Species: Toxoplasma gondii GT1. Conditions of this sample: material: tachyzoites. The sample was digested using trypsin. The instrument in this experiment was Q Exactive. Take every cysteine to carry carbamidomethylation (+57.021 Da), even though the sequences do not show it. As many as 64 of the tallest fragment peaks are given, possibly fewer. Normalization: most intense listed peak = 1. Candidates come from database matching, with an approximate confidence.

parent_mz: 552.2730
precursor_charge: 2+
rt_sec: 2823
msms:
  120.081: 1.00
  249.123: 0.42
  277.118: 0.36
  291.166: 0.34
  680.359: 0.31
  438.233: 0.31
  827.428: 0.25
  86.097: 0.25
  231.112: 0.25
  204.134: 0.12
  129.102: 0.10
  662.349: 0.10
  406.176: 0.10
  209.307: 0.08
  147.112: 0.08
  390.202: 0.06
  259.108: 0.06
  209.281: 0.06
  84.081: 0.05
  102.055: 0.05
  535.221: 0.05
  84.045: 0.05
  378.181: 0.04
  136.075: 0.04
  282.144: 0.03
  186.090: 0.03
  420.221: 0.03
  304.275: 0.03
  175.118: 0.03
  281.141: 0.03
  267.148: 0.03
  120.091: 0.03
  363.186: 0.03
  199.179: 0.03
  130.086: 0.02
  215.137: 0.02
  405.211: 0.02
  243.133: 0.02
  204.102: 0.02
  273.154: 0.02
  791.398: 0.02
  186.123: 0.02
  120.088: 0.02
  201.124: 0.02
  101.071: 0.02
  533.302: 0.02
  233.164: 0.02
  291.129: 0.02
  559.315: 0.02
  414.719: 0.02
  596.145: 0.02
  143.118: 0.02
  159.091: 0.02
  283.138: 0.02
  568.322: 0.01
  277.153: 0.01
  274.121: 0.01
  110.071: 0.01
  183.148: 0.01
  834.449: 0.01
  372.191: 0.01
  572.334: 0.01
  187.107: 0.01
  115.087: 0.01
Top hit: EFFELFSGK
Match confidence: firm, 99%
Theoretical neutral mass: 1102.5335 Da
Precursor error: -1.9 ppm
Backbone bonds with an ion: 6 of 8
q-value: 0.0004
Peak identities: Imm-E-H2O = 84.045, Imm-K-NH3 = 84.081, Imm-L/I = 86.097, a1 = 102.055, Imm-F = 120.081, y1-H2O = 129.102, y1-NH3 = 130.086, y1 = 147.112, y2-H2O = 186.123, y2-NH3 = 187.107, y2 = 204.134, internal-EL-CO = 215.137, internal-EL = 243.133, a2 = 249.123, b2-H2O = 259.108, y3-H2O = 273.154, b2 = 277.118, y3 = 291.166, internal-FEL-H2O = 372.191, internal-FEL = 390.202, y7-H2O++ = 405.211, b3-H2O = 406.176, y4-H2O = 420.221, y4 = 438.233, y5-H2O = 533.302, b4-H2O = 535.221, y6-H2O = 662.349, y6 = 680.359, y7 = 827.428